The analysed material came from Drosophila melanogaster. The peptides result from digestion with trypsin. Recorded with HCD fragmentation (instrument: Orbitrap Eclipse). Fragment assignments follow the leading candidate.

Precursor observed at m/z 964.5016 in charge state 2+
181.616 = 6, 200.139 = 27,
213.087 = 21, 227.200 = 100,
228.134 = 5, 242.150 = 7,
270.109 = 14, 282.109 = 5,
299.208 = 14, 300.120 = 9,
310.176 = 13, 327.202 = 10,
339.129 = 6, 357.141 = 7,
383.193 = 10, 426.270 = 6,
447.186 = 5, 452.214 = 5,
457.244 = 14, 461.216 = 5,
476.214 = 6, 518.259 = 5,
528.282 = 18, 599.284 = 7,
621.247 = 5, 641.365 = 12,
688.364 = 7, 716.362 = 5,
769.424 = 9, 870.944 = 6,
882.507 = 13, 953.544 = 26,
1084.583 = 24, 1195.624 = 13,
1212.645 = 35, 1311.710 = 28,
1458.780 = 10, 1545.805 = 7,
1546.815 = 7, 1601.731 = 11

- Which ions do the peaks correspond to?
  y(10) 1212.645
y(11) 1311.710
internal VQ-CO 200.139
y(8) 953.544
y(9) 1084.583
internal PD 213.087
y(4) 528.282
y(3) 457.244
internal GPD 270.109
y(2) 310.176
y(7) 882.507
y(10)-NH3 1195.624
y(5) 641.365
b(4) 383.193
y(12) 1458.780
internal PDS 300.120
y(6) 769.424
y(13) isotope 1546.815
b(6)-H2O 599.284
y(13) 1545.805
a(7) 688.364
internal GPDS 357.141
internal LQ 242.150
internal ALQL 426.270
y(15)-NH3 2+ 870.944
internal VQ 228.134
internal PDS-H2O 282.109
b(7) 716.362
internal PDSF 447.186
b(5)-H2O 452.214

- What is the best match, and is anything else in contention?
  LGPDSFVQMALQLAFYK 0.99

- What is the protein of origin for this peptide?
  Carnitine O-Acetyl-Transferase, isoform A (CRAT, Q9VI16), residues 460 to 476; the same sequence is also encoded elsewhere (other genes: 1).